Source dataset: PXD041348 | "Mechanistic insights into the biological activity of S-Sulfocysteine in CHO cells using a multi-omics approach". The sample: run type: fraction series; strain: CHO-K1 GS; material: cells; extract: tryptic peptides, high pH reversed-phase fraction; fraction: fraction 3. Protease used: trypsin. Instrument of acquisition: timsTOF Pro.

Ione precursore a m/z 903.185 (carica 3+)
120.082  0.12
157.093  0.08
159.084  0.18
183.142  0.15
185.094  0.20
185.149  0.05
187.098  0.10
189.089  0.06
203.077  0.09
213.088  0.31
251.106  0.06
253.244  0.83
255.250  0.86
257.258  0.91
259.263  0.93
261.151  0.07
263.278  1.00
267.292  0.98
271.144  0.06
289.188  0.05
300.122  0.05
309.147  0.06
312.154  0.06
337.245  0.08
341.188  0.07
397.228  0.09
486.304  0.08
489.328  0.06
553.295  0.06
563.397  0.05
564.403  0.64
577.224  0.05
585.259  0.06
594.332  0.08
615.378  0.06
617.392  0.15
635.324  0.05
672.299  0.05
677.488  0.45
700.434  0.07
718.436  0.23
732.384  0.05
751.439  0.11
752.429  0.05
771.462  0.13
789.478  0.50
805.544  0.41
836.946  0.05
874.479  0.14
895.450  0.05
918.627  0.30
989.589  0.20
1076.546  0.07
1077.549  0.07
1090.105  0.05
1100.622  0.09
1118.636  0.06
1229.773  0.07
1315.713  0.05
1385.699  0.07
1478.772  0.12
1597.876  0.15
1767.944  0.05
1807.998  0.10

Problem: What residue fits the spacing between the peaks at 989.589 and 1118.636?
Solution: A gap of 129.047 fits glutamate (E), residue mass 129.043.

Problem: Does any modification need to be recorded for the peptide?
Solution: Yes. Modification list: a TMTpro tag on the N-terminus and a TMTpro tag on K20.

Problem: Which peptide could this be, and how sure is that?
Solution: (tmtpro)-ALQTALSESADSPDVLQILK(tmtpro)
Certainty: confident

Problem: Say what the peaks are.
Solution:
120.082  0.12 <n/a>
157.093  0.08 <n/a>
159.084  0.18 <n/a>
183.142  0.15 <n/a>
185.094  0.20 <n/a>
185.149  0.05 <n/a>
187.098  0.10 <n/a>
189.089  0.06 <n/a>
203.077  0.09 <n/a>
213.088  0.31 <n/a>
251.106  0.06 <n/a>
253.244  0.83 <n/a>
255.250  0.86 <n/a>
257.258  0.91 <n/a>
259.263  0.93 <n/a>
261.151  0.07 <n/a>
263.278  1.00 <n/a>
267.292  0.98 <n/a>
271.144  0.06 <n/a>
289.188  0.05 <n/a>
300.122  0.05 <n/a>
309.147  0.06 <n/a>
312.154  0.06 <int(PDV)>
337.245  0.08 <n/a>
341.188  0.07 <n/a>
397.228  0.09 <n/a>
486.304  0.08 <n/a>
489.328  0.06 <b2>
553.295  0.06 <int(PDVLQ)>
563.397  0.05 <n/a>
564.403  0.64 <y2>
577.224  0.05 <n/a>
585.259  0.06 <n/a>
594.332  0.08 <n/a>
615.378  0.06 <n/a>
617.392  0.15 <b3>
635.324  0.05 <n/a>
672.299  0.05 <n/a>
677.488  0.45 <y3>
700.434  0.07 <b4-H2O>
718.436  0.23 <b4>
732.384  0.05 <n/a>
751.439  0.11 <n/a>
752.429  0.05 <n/a>
771.462  0.13 <b5-H2O>
789.478  0.50 <b5>
805.544  0.41 <y4>
836.946  0.05 <n/a>
874.479  0.14 <n/a>
895.450  0.05 <n/a>
918.627  0.30 <y5>
989.589  0.20 <b7>
1076.546  0.07 <n/a>
1077.549  0.07 <n/a>
1090.105  0.05 <n/a>
1100.622  0.09 <b8-H2O>
1118.636  0.06 <b8>
1229.773  0.07 <y8>
1315.713  0.05 <n/a>
1385.699  0.07 <n/a>
1478.772  0.12 <b12>
1597.876  0.15 <n/a>
1767.944  0.05 <n/a>
1807.998  0.10 <n/a>

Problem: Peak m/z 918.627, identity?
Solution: The ion observed at m/z 918.627 is y5. It represents the last 5 residues (LQILK), charge 1+.

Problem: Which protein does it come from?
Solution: Tumor necrosis factor receptor type 1-associated DEATH domain protein (Tradd, A0A061I729), residues 44 to 63 (shared; other genes: 1).

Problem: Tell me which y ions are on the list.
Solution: y2, y3, y4, y5 and y8.

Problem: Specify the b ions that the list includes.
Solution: b2, b3, b4, b5, b7, b8 and b12.